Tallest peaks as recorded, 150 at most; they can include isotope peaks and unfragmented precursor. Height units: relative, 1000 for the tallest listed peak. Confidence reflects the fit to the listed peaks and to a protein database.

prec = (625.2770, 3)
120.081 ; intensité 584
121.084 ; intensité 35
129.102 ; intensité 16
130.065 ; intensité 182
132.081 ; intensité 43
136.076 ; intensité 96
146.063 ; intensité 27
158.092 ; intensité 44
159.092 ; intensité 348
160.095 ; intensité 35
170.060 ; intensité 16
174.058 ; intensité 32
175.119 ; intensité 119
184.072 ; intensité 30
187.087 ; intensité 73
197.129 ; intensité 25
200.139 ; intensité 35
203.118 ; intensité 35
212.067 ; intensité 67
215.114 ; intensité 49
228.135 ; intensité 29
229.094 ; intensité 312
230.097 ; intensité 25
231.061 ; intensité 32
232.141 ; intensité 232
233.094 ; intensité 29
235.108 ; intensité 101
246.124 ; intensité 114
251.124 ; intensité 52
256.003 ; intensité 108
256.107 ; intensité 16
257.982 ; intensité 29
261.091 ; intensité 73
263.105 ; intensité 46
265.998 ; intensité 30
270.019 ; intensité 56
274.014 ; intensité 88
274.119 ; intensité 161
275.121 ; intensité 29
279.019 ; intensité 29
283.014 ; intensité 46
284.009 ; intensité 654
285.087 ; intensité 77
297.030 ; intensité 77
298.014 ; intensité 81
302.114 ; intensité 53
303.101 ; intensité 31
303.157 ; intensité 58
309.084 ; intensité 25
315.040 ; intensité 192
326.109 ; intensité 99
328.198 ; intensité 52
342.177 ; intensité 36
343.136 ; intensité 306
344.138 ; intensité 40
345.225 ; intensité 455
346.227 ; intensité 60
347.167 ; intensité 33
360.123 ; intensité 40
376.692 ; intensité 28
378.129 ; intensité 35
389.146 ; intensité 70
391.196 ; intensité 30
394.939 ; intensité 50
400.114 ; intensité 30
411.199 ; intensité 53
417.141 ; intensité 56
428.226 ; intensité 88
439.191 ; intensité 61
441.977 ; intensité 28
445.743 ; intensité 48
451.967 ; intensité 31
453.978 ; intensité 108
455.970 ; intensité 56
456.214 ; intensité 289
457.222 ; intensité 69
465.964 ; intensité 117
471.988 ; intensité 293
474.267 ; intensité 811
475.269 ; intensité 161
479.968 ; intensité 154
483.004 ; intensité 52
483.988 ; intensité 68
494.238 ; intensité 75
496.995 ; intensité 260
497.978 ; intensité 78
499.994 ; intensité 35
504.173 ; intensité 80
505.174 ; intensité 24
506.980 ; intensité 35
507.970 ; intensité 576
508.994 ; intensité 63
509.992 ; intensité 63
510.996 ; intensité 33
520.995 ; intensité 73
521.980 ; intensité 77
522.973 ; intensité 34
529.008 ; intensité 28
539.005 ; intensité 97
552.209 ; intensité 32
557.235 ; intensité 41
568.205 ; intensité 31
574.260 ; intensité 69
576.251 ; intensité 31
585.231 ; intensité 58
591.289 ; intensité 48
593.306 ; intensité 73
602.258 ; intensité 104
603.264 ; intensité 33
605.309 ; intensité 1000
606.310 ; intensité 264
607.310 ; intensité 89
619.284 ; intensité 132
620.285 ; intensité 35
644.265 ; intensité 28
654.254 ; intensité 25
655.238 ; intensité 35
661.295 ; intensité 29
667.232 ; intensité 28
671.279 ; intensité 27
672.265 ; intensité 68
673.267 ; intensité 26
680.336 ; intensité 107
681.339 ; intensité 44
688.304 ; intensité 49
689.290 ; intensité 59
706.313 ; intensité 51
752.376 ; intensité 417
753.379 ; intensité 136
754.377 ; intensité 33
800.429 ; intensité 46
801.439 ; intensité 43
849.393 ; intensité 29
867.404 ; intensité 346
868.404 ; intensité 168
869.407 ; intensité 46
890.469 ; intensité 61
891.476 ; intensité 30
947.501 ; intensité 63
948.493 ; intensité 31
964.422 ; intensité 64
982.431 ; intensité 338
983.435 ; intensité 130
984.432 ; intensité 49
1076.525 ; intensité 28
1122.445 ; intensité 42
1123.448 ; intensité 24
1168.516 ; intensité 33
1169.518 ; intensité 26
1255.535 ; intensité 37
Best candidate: NNNLYSWDDFMELGR - confident
PTMs: none; Molecular formula: C82H116N22O27S; Precursor mass error: -0.5 ppm; Bonds covered: 12 of 14; From protein: Long-chain-fatty-acid--CoA ligase ACSBG2 (ACSBG2, Q5FVE4); Position in protein: 191-205; Precursor neutral mass: 1872.809 Da; Stretches of unproven order: L4-Y5
Peak assignments:
- y1, 175.12
- y2, 232.14
- y3, 345.23
- y4, 474.27
- y5, 605.31
- y5++, 303.16
- y6, 752.38
- y6++, 376.69
- y7, 867.40
- y8, 982.43
- y9, 1168.52
- y10, 1255.54
- b2, 229.09
- b3, 343.14
- b5, 619.28
- b6, 706.31
- b9, 1122.45
- y1-NH3, 158.09
- y2-NH3, 215.11
- y3-NH3, 328.20
- y7-H2O, 849.39
- y8-H2O, 964.42
- y9-NH3++, 576.25
- b2-NH3, 212.07
- b3-NH3, 326.11
- b4-NH3, 439.19
- b5-NH3, 602.26
- b6-H2O, 688.30
- b6-NH3, 689.29
- a5, 591.29
- internal NL-CO, 200.14
- internal NL, 228.14
- internal DD, 231.06
- internal ME-CO, 233.09
- internal DF-CO, 235.11
- internal SW-CO, 246.12
- internal SW-H2O, 256.11
- internal ME, 261.09
- internal DF, 263.11
- internal SW, 274.12
- internal WD, 302.11
- internal NNL, 342.18
- internal DDF, 378.13
- internal SWD, 389.15
- internal NLY, 391.20
- internal WDD, 417.14
- internal SWDD, 504.17
- internal YSWD, 552.21
- Imm-F, 120.08
- Imm-Y, 136.08
- Imm-W, 159.09
- Imm-F 13C, 121.08
- Imm-W 13C, 160.10
- b2 13C, 230.10
- internal SW 13C, 275.12
- b3 13C, 344.14
- y3 13C, 346.23
- y4 13C, 475.27
- internal SWDD 13C, 505.17
- b5-NH3 13C, 603.26
- y5 13C, 606.31
- y5 13C2, 607.31
- b5 13C, 620.29
- y6 13C, 753.38
- y6 13C2, 754.38
- y7 13C, 868.40
- y7 13C2, 869.41
- y8 13C, 983.44
- y8 13C2, 984.43
- b9 13C, 1123.45
- y9 13C, 1169.52

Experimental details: Sample organism: Homo sapiens. Cleavage enzyme: trypsin. Dissociation method: HCD.